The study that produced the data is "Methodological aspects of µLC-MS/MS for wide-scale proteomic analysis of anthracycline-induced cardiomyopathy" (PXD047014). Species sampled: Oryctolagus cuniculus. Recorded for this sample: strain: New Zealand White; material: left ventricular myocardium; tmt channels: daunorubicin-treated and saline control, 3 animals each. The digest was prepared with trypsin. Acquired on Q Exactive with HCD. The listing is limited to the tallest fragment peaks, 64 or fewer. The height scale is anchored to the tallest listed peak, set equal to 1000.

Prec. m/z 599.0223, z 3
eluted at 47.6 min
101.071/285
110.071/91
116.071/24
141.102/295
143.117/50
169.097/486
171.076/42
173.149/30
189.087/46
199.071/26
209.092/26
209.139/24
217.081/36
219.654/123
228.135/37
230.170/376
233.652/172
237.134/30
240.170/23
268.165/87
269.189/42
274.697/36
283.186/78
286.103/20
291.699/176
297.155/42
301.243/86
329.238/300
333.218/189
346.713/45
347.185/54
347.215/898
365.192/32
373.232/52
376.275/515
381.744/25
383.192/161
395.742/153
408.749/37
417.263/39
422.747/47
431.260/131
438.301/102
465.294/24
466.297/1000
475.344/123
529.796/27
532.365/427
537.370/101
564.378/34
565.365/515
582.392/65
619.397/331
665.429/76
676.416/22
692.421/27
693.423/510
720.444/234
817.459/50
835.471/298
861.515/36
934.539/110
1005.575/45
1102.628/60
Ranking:
#1 [TMT6plex]-VHVQPAVDTSGVK[TMT6plex] [99%]
Formula: C74[13C]8H137N19[15N]2O23
Mass error: +2.5 ppm
Matched intensity: 88%
Cleavages seen: 12 of 12
Source protein: Filamin C (FLNC, A0A5F9DNN5)
Species: Oryctolagus cuniculus
Measured neutral mass: 1794.045 Da
Order not fixed by the main ion series: none
Peaks accounted for: 376.275 = y_1, 475.344 = y_2, 532.365 = y_3, 619.397 = y_4, 720.444 = y_5, 835.471 = y_6, 934.539 = y_7, 1005.575 = y_8, 1102.628 = y_9, 329.238 = b_1, 466.297 = b_2, 233.652 = b_2^2+, 565.365 = b_3, 283.186 = b_3^2+, 693.423 = b_4, 347.215 = b_4^2+, 395.742 = b_5^2+, 861.515 = b_6, 431.260 = b_6^2+, 817.459 = y_6-H2O, 422.747 = b_6-NH3^2+, 529.796 = b_8-NH3^2+, 301.243 = a_1, 438.301 = a_2, 537.370 = a_3, 665.429 = a_4, 141.102 = int(PA-CO), 169.097 = int(PA), 171.076 = int(TS-H2O), 189.087 = int(TS), 199.071 = int(DT-H2O), 209.139 = int(HV-CO), 217.081 = int(DT), 228.135 = int(VQ), 237.134 = int(HV), 268.165 = int(PAV), 297.155 = int(QPA), 365.192 = int(HVQ), 383.192 = int(PAVD), 101.071 = imm. Q, 110.071 = imm. H, 230.170 = tag ion